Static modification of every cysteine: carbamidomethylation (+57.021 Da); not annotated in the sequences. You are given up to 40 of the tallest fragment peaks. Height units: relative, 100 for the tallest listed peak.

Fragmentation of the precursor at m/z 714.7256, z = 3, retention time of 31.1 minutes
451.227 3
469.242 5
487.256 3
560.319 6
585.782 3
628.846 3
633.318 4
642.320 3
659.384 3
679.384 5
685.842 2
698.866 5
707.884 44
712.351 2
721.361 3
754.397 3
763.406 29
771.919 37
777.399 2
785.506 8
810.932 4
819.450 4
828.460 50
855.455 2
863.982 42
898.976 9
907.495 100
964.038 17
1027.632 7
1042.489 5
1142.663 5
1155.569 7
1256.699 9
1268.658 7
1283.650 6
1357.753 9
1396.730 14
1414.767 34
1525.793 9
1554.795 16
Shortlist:
- GSALSALQGTNDEIGRQAILK (confident, 99%)
PTMs: none
Molecular formula: C90H156N28O32
Calculated mass: 2141.1440 Da
Precursor mass error: +5.1 ppm
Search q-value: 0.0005
Measured neutral mass: 2141.155 Da
Order not shown by the fragments: G1-A3, E13-I14, G15-K21
Annotated peaks: 469.242: b6-H2O | 487.256: b6 | 628.846: y11++ | 679.384: y12++ | 707.884: y13++ | 763.406: y14-NH3++ | 771.919: y14++ | 785.506: y7 | 819.450: y15-H2O++ | 828.460: y15++ | 855.455: y16-NH3++ | 863.982: y16++ | 898.976: y17-NH3++ | 907.495: y17++ | 964.038: y18++ | 1027.632: y9 | 1142.663: y10 | 1256.699: y11 | 1357.753: y12 | 1414.767: y13 | 1525.793: y14-NH3

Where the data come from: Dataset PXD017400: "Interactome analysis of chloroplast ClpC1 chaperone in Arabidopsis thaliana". The origin of the sample is Arabidopsis thaliana. In vivo substrate trapping of the chloroplast chaperone CLPC1 in Arabidopsis thaliana. Rosette leaf extracts from plants expressing STREPII-tagged CLPC1 wild type or a Walker B trap mutant were affinity purified and analysed by gel-slice LC-MS/MS to find enriched interactors. Strep-Tactin XT affinity purification, SDS-PAGE, 6 gel slices per lane, in-gel trypsin digestion, nanoLC C18 100 min gradient, Q Exactive data-dependent MS/MS. Digest: trypsin. Data were collected on Q Exactive.